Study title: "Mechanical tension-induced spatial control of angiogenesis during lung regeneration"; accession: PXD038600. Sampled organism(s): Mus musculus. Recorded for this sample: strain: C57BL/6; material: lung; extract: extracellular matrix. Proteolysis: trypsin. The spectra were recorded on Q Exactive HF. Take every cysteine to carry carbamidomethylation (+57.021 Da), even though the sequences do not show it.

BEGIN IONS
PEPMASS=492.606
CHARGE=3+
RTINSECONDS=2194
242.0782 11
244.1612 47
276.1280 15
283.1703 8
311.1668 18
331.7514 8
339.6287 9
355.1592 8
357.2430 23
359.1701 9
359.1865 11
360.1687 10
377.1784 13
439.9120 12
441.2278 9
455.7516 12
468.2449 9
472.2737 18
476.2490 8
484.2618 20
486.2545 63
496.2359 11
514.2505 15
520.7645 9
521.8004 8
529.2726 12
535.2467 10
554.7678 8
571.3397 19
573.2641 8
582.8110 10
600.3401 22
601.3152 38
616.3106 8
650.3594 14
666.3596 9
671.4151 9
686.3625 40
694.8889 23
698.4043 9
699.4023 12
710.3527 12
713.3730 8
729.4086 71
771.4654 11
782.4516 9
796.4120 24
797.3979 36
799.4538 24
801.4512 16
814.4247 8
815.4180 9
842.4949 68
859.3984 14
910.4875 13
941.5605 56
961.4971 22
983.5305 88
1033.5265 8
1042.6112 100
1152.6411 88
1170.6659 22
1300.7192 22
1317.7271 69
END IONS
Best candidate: SAFQTVIKEDLPK
Estimated confidence: secure
Other contenders: none in contention
Modified residues: none
Formula: C67H110N16O21
Matched intensity: 48%
Cleavages seen: 11 of 12
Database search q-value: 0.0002
Neutral mass: 1474.796 Da
Interpreted peaks:
244.1612  y_2
357.2430  y_3
359.1701  FQT-H2O internal
377.1784  FQT internal
472.2737  y_4
476.2490  FQTV internal
486.2545  IKED internal
535.2467  b_5
601.3152  y_5
616.3106  b_6-H2O
650.3594  y_11-H2O++
694.8889  y_12++
729.4086  y_6
842.4949  y_7
941.5605  y_8
1042.6112  y_9
1170.6659  y_10
1300.7192  y_11-NH3
1317.7271  y_11